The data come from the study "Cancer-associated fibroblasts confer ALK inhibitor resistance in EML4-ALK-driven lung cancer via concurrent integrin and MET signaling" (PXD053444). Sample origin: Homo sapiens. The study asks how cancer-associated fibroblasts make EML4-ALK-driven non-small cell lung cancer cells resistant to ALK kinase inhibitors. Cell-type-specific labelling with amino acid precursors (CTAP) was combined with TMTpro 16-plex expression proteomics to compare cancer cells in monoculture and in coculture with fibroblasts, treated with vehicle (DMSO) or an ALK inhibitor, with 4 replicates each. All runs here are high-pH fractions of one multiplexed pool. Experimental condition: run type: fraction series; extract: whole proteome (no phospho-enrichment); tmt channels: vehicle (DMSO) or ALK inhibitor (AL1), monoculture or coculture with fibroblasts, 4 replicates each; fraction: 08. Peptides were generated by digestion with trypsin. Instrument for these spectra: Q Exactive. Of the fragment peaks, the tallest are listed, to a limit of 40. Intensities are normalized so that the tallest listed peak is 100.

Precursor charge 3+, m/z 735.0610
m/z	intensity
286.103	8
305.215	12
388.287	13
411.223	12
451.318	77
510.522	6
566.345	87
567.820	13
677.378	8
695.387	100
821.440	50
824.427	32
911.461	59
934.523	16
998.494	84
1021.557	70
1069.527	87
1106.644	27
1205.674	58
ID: (tmtpro)-RASSDLSIASSEEDK(tmtpro), 99%
Modifications: a TMTpro tag on the N-terminus and a TMTpro tag on K15 | Chemical formula: C79[13C]14H157N21[15N]4O35 | Theoretical neutral mass: 2202.1625 Da | Error: -0.6 ppm | Matched intensity: 93% | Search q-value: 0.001 | From protein: STE20-like serine/threonine-protein kinase (SLK, Q9H2G2) | Taxon: Homo sapiens | Observed mass: 2202.161 Da | Residues whose order the peaks leave open: R1-D5
Peak annotations:
695.387 y3
566.345 y2
1069.527 y7
998.494 y6
451.318 y1
1021.557 b7
911.461 y5
1205.674 b9
821.440 b5
824.427 y4
934.523 b6
567.820 b8(2+)
411.223 b5(2+)
305.215 tag ion
677.378 y3-H2O